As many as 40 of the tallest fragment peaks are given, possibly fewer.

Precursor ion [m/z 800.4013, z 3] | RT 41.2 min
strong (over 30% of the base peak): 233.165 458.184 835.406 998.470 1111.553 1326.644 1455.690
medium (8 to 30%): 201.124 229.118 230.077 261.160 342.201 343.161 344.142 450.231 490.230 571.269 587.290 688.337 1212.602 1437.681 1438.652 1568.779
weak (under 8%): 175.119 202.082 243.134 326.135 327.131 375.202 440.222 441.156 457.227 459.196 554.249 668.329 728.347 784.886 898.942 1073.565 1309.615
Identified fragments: 233.17 a2 | 998.47 y8 | 835.41 y7 | 1455.69 y12 | 1326.64 y11 | 1111.55 y9 | 688.34 y6 | 343.16 int. IND | 1568.78 y13 | 261.16 b2 | 587.29 y5 | 230.08 int. ND | 1212.60 y10 | 490.23 b4 | 229.12 int. DL | 450.23 y4 | 342.20 int. LDI | 201.12 int. DL-CO | 344.14 int. DLD | 1438.65 y12-NH3 | 1437.68 y12-H2O | 375.20 b3 | 457.23 int. DLDI | 784.89 y13++ | 243.13 int. IE | 1309.62 y11-NH3 | 175.12 y1 | 728.35 y12++ | 202.08 int. ND-CO | 898.94 y15++
Proposed peptide: FINDLDIIENTIYFTHSSTR
Confidence: 99%
Runners-up: none found
Modified residues: none
Molecular formula: C108H163N27O35
Calculated monoisotopic mass: 2398.1805 Da
Precursor mass error: +0.7 ppm
Backbone bonds with an ion: 15 of 19
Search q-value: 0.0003
Source protein: Strictosidine synthase conserved region domain-containing protein (M513_07435, A0A085NCC8)
Protein's organism: Trichuris suis
Precursor neutral mass: 2398.182 Da

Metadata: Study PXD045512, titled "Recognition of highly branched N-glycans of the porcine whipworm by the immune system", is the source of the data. The sample under study is from Trichuris suis. Digestion was done with trypsin. Run on Q Exactive.